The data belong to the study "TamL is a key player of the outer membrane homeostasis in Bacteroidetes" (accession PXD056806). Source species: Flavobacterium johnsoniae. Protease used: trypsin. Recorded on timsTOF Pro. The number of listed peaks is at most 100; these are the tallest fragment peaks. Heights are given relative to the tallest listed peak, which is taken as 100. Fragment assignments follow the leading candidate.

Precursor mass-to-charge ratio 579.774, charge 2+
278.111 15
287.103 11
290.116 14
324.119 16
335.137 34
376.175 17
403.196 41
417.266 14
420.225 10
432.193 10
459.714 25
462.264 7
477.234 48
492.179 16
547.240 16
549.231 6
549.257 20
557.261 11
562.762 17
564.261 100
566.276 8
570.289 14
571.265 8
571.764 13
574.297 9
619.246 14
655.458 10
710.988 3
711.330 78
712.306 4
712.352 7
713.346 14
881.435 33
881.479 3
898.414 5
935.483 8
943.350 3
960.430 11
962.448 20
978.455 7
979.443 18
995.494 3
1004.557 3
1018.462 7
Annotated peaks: 477.234 is y4 | 564.261 is y5 | 711.330 is y6 | 881.435 is y8 | 995.494 is y9 | 278.111 is b2 | 335.137 is b3 | 547.240 is y5-17 | 978.455 is y9-17 | 571.265 is precursor-17^2
Putative peptide: YNGLFSTNDK
Confidence: secure, 99%
Calculated monoisotopic mass: 1157.5353 Da
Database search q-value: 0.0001